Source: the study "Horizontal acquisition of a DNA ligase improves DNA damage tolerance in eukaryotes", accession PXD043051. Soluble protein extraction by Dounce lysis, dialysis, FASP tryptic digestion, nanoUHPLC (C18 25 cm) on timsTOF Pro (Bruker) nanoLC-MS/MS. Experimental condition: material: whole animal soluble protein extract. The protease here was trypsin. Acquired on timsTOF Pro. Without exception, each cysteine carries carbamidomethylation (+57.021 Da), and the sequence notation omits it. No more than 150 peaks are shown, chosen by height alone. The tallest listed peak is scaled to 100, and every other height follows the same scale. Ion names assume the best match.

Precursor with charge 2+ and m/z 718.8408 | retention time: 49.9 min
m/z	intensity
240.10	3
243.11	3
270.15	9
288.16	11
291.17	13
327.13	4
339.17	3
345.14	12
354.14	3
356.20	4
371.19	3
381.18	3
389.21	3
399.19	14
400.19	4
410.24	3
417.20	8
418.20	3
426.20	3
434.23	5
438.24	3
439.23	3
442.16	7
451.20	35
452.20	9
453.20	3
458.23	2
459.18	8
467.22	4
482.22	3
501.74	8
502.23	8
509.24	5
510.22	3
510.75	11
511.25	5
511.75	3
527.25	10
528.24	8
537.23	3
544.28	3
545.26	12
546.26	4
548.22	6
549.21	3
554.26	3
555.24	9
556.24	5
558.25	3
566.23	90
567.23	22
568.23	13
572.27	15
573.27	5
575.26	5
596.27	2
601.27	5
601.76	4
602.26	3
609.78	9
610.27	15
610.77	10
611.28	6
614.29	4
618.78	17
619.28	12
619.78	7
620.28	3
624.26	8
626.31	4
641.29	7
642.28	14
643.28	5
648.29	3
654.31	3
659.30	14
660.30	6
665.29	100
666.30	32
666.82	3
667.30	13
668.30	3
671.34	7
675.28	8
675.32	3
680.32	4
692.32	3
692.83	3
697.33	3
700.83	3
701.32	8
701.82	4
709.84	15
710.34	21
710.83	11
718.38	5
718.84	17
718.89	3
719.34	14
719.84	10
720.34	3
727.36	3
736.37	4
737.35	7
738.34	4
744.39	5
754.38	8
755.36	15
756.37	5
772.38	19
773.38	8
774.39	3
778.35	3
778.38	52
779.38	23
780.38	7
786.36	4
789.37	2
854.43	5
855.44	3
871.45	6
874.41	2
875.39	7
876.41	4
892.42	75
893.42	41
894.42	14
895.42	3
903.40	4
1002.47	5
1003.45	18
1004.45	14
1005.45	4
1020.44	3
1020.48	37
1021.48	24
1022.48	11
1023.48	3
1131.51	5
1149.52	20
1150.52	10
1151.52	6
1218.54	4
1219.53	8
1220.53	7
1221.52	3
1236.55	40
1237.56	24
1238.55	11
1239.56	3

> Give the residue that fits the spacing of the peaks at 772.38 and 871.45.
Gap 99.07: valine (V), residue mass 99.07.

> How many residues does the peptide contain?
Its length is 13 residues.

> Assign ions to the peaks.
- 291.17: y3
- 451.20: y4
- 566.23: y5
- 665.29: y6
- 778.38: y7
- 892.42: y8
- 1020.48: y9
- 510.75: y9++
- 1149.52: y10
- 575.26: y10++
- 1236.55: y11
- 618.78: y11++
- 675.32: y12++
- 288.16: b3
- 417.20: b4
- 545.26: b5
- 659.30: b6
- 772.38: b7
- 871.45: b8
- 548.22: y5-H2O
- 381.18: y7-NH3++
- 874.41: y8-H2O
- 875.39: y8-NH3
- 1002.47: y9-H2O
- 1003.45: y9-NH3
- 501.74: y9-H2O++
- 502.23: y9-NH3++
- 1131.51: y10-H2O
- 1218.54: y11-H2O
- 1219.53: y11-NH3
- 609.78: y11-H2O++
- 610.27: y11-NH3++
- 270.15: b3-H2O
- 399.19: b4-H2O
- 527.25: b5-H2O
- 641.29: b6-H2O
- 642.28: b6-NH3
- 754.38: b7-H2O
- 755.36: b7-NH3
- 854.43: b8-NH3
- 389.21: a4
- 744.39: a7
- 709.84: p-H2O++
- 718.84: p++
- 243.11: int. QN
- 327.13: int. SEQ-H2O
- 345.14: int. SEQ
- 356.20: int. QNL
- 459.18: int. SEQN
- 400.19: b4-H2O isotope
- 418.20: b4 isotope
- 452.20: y4 isotope
- 511.25: y9++ isotope
- 511.75: y9++ 2nd isotope
- 546.26: b5 isotope
- 567.23: y5 isotope
- 568.23: y5 2nd isotope
- 610.77: y11-NH3++ isotope
- 619.28: y11++ isotope
- 619.78: y11++ 2nd isotope
- 620.28: y11++ 3rd isotope
- 643.28: b6-NH3 isotope
- 660.30: b6 isotope
- 666.30: y6 isotope
- 667.30: y6 2nd isotope
- 668.30: y6 3rd isotope
- 710.34: p-H2O++ isotope
- 710.83: p-H2O++ 2nd isotope
- 719.34: p++ isotope
- 719.84: p++ 2nd isotope
- 720.34: p++ 3rd isotope
- 756.37: b7-NH3 isotope
- 773.38: b7 isotope
- 774.39: b7 2nd isotope
- 779.38: y7 isotope
- 780.38: y7 2nd isotope
- 855.44: b8-NH3 isotope
- 893.42: y8 isotope
- 894.42: y8 2nd isotope
- 895.42: y8 3rd isotope
- 1004.45: y9-NH3 isotope
- 1005.45: y9-NH3 2nd isotope
- 1021.48: y9 isotope
- 1022.48: y9 2nd isotope
- 1023.48: y9 3rd isotope
- 1150.52: y10 isotope
- 1151.52: y10 2nd isotope
- 1220.53: y11-NH3 isotope
- 1237.56: y11 isotope
- 1238.55: y11 2nd isotope
- 1239.56: y11 3rd isotope

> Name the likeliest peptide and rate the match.
SLSEQNLVDCSGK
Confidence: 99%
Runners-up: none in contention